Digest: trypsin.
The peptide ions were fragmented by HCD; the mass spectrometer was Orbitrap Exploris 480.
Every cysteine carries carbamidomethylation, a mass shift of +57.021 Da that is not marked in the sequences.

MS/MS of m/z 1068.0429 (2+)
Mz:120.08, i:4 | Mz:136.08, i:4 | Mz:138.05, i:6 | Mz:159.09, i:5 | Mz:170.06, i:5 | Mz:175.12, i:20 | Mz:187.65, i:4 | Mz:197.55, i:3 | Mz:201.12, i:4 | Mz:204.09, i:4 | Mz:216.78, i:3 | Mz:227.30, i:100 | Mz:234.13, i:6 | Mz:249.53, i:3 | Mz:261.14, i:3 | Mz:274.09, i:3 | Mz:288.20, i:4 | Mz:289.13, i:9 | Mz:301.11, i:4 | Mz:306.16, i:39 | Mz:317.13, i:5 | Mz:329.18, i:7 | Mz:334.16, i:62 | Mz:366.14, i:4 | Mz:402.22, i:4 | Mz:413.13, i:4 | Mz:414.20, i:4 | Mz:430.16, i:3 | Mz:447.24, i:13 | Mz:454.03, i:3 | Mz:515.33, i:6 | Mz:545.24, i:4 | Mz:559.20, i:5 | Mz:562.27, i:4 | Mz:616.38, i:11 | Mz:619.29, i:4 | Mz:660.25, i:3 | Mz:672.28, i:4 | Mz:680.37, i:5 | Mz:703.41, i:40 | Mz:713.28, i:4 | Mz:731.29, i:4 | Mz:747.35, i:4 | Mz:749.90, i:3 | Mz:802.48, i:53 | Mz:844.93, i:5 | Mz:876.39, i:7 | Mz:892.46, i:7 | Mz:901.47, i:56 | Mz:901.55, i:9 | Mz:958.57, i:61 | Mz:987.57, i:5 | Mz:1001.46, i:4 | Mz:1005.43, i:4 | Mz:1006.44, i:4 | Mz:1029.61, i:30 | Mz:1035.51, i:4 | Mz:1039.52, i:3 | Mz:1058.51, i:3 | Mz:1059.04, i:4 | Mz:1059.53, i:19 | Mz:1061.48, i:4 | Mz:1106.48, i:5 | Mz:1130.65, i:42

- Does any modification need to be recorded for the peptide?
  Affirmative: deamidation on N4.

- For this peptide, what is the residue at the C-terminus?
  That is arginine (R).

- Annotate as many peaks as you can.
  y1+ (175.12), y2+ (288.20), y4+ (515.33), y5+ (616.38), y6+ (703.41), y7+ (802.48), y8+ (901.55), y9+ (958.57), y10+ (1029.61), y11+ (1130.65), y16++ (844.93), y17++ (901.47), b2+ (334.16), b3+ (447.24), b4+ (562.27), b5+ (619.29), b6+ (747.35), b7+ (876.39), b8+ (1005.43), b9+ (1106.48), y14-H2O++ (749.90), y17-H2O++ (892.46), b4-NH3+ (545.24), a2+ (306.16), parent-H2O++ (1059.04), parent-NH3++ (1059.53), int. N(deam)GQ (301.11), int. TNL (329.18), int. LN(deam)GQ (414.20), int. N(deam)GQE (430.16), Imm-F (120.08), Imm-W (159.09), b8+ M+1 (1006.44)

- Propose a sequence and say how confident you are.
  WFLN(deam)GQEETAGVVSTNLIR
Chance of being right: 99%

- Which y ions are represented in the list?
  y1, y2, y4, y5, y6, y7, y8, y9, y10, y11, y16 and y17.

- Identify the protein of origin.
  HLA class II histocompatibility antigen, DP beta 1 chain (HLA-DPB1, P04440), residues 158 to 176.

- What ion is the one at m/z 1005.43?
  m/z 1005.43 is assigned as b8+, that is, the first 8 residues (WFLNGQEE), charge 1+.

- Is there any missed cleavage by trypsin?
  The peptide contains none.